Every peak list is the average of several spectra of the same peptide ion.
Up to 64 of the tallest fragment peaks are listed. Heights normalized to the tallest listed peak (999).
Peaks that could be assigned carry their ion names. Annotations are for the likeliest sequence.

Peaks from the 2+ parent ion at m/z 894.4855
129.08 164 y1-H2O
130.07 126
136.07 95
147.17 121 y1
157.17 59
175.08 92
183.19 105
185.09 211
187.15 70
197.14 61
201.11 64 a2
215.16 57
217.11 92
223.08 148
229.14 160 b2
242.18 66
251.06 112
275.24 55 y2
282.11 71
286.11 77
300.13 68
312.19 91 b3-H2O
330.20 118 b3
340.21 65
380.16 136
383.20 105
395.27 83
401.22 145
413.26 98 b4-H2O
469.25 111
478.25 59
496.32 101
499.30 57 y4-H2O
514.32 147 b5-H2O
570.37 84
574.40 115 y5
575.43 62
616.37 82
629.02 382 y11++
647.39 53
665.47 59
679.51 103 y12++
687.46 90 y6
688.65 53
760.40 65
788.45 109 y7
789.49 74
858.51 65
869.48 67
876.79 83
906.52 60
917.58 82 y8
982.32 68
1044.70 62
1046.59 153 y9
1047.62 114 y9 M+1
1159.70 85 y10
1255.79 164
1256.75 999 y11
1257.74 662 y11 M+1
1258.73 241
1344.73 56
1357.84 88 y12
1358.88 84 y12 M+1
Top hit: IDTTTPIEETIGELKK (99%)
Formula: C78H134N18O29
Calculated monoisotopic mass: 1786.9564 Da
Intensity explained: 53%
Backbone bonds with an ion: 12 of 15
Order not shown by the fragments: I1-D2, G12-L14

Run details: The sample under study is from Zea mays. Note that fragmentation was by HCD. Expect fragment mass errors of up to 0.5 m/z.